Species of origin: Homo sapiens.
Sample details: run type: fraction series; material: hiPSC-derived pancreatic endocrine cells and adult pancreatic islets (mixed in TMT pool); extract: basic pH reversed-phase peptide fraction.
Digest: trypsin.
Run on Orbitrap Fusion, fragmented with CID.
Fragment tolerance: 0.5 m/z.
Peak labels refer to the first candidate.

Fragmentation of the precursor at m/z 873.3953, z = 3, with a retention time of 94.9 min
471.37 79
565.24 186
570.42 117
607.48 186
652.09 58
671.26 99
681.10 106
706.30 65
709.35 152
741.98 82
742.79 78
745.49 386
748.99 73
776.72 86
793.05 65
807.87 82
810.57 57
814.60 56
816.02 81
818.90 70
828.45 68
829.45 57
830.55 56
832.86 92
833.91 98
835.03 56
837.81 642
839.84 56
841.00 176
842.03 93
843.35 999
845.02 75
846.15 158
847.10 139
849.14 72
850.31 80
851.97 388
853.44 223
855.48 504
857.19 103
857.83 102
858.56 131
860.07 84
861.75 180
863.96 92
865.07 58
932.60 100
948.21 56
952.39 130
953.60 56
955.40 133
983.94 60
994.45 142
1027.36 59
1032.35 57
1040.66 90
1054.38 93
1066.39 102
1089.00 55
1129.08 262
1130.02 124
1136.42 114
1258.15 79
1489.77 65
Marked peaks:
b_8^2	607.48
y_5	652.09
b_9^2	681.10
b_4	706.30
y_6	709.35
b_10^2	745.49
y_12^2	776.72
y_13^2	833.91
b_5	853.44
b_6	952.39
b_13^2	955.40
b_14^2	983.94
b_15^2	1027.36
y_8	1032.35
b_7	1066.39
b_10	1489.77
Best hit: (+229.16)-HPEIFVNFM(+15.99)EPC(+57.02)YGSC(+57.02)TER - 0.99
PTMs: a TMT 6/10/11-plex tag on the N-terminus, oxidation on M9, carbamidomethylation on C12 and carbamidomethylation on C16 | Molecular formula: C111[13C]4H169N28[15N]O35S3 | Calculated mass: 2617.1603 Da | Precursor mass error: +1.5 ppm | Matched intensity: 23% | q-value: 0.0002 | Taxon: Homo sapiens | Order not fixed by the main ion series: H1-I4, C12-Y13, C16-R19